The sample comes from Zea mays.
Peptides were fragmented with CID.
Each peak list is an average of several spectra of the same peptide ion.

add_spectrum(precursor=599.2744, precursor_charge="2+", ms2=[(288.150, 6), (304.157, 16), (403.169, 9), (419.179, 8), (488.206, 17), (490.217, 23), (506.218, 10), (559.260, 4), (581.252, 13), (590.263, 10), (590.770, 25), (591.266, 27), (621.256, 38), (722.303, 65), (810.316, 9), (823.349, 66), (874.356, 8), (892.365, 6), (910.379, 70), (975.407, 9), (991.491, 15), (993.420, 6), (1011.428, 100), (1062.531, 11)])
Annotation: 304.157 is y2, 419.179 is y3, 490.217 is y4, 621.256 is y5, 722.303 is y6, 823.349 is y7, 910.379 is y8, 1011.428 is y9, 506.218 is y9 2+, 288.150 is b3, 403.169 is y7-H2O 2+, 892.365 is y8-H2O, 993.420 is y9-H2O, 559.260 is b6-H2O, 590.263 is p-H2O 2+
Proposed peptides: {"SVTSTTMADER": "99%"}
Formula: C46H80N14O21S; Explained intensity: 76%; Bond coverage: 8 of 10; Order taken from the database: S1-V2, E10-R11